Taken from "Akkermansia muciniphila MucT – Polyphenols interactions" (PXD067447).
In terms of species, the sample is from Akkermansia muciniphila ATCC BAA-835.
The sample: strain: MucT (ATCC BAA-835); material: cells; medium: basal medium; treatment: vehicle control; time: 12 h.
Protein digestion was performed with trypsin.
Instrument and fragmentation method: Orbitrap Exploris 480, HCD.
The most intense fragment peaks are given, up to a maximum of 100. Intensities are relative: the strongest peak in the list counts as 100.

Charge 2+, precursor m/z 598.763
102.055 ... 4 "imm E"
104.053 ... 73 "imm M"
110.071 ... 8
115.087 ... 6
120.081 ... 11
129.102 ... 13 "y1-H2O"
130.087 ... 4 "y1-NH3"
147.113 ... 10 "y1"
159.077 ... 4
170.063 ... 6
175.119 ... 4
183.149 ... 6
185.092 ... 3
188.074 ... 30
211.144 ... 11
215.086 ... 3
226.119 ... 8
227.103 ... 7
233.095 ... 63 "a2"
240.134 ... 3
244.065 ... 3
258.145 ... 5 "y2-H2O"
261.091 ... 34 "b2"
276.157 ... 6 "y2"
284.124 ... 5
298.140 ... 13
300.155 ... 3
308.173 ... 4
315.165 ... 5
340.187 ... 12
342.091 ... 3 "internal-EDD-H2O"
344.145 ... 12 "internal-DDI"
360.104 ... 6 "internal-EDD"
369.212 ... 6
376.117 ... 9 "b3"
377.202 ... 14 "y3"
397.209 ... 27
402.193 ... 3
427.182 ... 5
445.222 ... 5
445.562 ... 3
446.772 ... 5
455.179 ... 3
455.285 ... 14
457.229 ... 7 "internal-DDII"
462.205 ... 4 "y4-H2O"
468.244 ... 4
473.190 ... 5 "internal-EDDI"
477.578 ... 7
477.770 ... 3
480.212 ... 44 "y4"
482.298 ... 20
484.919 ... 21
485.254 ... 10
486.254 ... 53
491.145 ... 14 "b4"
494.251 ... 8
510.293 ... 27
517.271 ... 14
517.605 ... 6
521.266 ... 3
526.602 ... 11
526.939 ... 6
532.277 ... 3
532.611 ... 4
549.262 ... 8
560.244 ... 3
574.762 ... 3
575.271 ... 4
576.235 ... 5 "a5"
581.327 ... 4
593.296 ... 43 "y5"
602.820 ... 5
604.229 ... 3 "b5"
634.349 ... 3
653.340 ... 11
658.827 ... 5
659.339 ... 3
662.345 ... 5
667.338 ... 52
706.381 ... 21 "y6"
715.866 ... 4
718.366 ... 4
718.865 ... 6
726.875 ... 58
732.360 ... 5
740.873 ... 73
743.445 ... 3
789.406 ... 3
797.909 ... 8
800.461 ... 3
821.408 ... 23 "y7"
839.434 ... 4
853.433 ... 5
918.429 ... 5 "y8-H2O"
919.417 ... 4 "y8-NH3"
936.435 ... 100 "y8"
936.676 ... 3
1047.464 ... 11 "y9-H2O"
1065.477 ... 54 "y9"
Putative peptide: MEDDIICTEK
Match confidence: 99%
Modifications: none; Molecular formula: C48H81N11O20S2; Calculated mass: 1195.5101 Da; Intensity explained: 46%; Bonds covered: 9 of 9; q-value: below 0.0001; Species: Akkermansia muciniphila; Observed mass: 1195.511 Da
Likely interfering peptide: RNMFIKEREEFPQA, charge 3, m/z 598.97; its peaks: y3 315.165, b3 402.193, b4 549.262, b5 662.345